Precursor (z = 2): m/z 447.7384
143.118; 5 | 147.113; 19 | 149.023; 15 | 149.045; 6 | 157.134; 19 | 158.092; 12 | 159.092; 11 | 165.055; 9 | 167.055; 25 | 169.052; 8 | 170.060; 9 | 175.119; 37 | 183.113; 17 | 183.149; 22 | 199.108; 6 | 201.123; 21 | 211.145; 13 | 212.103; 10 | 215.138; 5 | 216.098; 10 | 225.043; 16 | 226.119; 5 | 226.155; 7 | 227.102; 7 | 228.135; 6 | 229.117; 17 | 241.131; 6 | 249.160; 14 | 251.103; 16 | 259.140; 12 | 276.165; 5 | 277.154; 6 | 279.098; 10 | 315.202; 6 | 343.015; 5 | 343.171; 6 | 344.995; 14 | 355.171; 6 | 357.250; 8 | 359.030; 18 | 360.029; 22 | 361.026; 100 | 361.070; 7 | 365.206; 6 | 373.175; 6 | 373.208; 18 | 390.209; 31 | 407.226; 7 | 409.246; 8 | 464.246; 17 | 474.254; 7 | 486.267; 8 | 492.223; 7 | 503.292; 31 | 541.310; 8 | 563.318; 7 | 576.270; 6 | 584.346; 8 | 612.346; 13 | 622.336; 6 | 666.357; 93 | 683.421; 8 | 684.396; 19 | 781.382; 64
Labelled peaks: 158.09 is y_1-NH3, 175.12 is y_1, 201.12 is a_2, 229.12 is b_2, 259.14 is y_2-NH3, 276.17 is y_2, 390.21 is y_3, 486.27 is y_4-NH3, 503.29 is y_4, 666.36 is y_5, 781.38 is y_6
Proposed sequence: IDYLNTR, probability 99%
Intensity explained: 34%
Bond coverage: 6 of 6
Protein: Phosphoenolpyruvate carboxykinase (ATP) (MMYC01_209539, A0A175VS81)
Species: Madurella mycetomatis
Cleavage: one end was not made by the enzyme
Residues the ladder does not order: none

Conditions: The sample analysed here came from Madurella mycetomatis. The sample: strain: MM55; material: mycelia; treatment: iron limitation; time: 7 days; medium: iron-deplete yeast nitrogen base with glucose and glutamine, pH 6.5; extract: SDS lysate, FASP tryptic digest. The protease here was trypsin. These are HCD spectra acquired on Q Exactive.